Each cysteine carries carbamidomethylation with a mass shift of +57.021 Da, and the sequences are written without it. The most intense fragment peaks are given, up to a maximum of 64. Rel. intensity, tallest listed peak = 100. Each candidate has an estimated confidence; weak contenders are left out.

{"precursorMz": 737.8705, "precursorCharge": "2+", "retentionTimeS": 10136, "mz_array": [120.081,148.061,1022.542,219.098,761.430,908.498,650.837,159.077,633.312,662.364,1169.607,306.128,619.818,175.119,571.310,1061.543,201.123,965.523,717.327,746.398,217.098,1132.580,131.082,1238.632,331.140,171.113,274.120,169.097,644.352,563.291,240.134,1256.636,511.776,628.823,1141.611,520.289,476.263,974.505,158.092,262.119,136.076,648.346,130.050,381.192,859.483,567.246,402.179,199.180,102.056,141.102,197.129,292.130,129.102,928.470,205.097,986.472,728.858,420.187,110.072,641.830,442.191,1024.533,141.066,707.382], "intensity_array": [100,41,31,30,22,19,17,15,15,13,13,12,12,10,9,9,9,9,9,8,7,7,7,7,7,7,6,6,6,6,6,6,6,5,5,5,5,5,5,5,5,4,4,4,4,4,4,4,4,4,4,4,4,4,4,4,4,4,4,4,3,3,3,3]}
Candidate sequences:
  IGAPHSVVFGGFSAE - 99%
Modifications: none | Theoretical neutral mass: 1473.7252 Da | Precursor mass error: +0.8 ppm | Cleavages seen: 11 of 14 | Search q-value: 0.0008 | Peptide ends: one end was not made by the enzyme
Marked peaks: 102.06 E immonium; 110.07 H immonium; 120.08 F immonium; 130.05 y1-18; 131.08 int SA-28; 141.07 int SA-18; 141.10 int AP-28; 148.06 y1; 159.08 int SA; 169.10 int AP; 171.11 b2; 205.10 int FG; 219.10 y2; 262.12 int FGG; 274.12 int GFS-18; 292.13 int GFS; 306.13 y3; 476.26 b5; 511.78 b11^2; 520.29 int PHSVV; 563.29 b6; 567.25 y6; 619.82 b13-18^2; 628.82 b13^2; 644.35 b7-18; 662.36 b7; 728.86 precursor-18^2; 761.43 b8; 908.50 b9; 965.52 b10; 1022.54 b11; 1141.61 a12; 1169.61 b12; 1238.63 b13-18; 1256.64 b13

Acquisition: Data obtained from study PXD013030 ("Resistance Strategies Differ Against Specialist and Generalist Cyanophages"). Conditions of this sample: organism: Synechococcus; treatment: cyanophage infection. The digestion used trypsin. Fragmentation: HCD; instrument: Q Exactive.